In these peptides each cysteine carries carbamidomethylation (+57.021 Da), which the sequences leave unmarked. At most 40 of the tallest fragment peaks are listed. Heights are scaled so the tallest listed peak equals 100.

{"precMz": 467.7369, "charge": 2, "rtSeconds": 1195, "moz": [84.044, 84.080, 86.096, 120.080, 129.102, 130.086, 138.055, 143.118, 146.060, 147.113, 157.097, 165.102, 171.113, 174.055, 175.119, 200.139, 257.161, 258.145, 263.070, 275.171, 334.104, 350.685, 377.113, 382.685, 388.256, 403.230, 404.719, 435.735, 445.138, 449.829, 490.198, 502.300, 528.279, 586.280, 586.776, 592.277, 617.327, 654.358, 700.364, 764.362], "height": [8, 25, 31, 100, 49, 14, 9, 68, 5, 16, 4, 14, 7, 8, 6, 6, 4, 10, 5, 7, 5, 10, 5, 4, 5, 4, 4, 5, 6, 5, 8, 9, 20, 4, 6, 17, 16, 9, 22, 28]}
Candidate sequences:
1. GLM(ox)DNLQK - 99%
Monoisotopic mass: 933.4590 Da
Mass error: +0.3 ppm
Share of listed intensity explained: 60%
Bond coverage: 6 of 7
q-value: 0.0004
From protein: Uncharacterized protein (KIW84_010008, A0A9D4YK10)
Species: Pisum sativum
Order taken from the database: G1-L2
Interpreted peaks:
  143.118 a2
  129.102 y1-H2O
  86.096 imm L/I
  764.362 y6
  84.080 imm K-NH3
  700.364 y6-CH4SO
  147.113 y1
  617.327 y5
  130.086 y1-NH3
  258.145 y2-NH3
  350.685 y6-CH4SO++
  502.300 y4
  490.198 int(LM(ox)DN)
  84.044 imm Q-NH3
  275.171 y2
  171.113 b2
  377.113 int(M(ox)DN)
  435.735 precursor-CH4SO++
  388.256 y3
  257.161 y2-H2O
  382.685 y6++

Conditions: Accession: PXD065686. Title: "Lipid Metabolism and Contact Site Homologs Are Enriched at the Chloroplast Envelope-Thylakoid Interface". Origin (species): Lathyrus oleraceus. Sample details: material: chloroplast membrane fraction; extract: sucrose gradient membrane fraction, in-gel tryptic digest. Enzymatic digestion was performed using trypsin. The instrument was Orbitrap Eclipse.